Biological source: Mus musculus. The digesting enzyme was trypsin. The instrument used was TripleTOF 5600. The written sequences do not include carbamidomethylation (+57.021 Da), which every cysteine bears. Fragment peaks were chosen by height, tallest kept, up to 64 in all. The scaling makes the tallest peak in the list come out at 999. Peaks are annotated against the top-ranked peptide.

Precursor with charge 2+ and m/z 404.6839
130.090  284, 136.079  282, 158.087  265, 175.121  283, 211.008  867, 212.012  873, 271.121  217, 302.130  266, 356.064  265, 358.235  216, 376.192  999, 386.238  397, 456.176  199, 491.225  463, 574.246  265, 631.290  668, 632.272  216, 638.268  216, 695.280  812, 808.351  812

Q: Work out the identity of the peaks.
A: 175.12 y1, 376.19 y4, 491.23 y5, 638.27 y6, 695.28 y7

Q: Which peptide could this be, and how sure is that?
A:
1) IGM(ox)DGSGR	99%

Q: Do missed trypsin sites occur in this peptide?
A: Missed sites: 0.

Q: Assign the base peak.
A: m/z 376.192 is assigned as y4, that is, the last 4 residues (GSGR), charge 1+.

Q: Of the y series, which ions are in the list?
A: y1, y4, y5, y6 and y7.

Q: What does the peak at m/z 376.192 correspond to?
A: The peak at m/z 376.192 is y4: the last 4 residues (GSGR), charge 1+.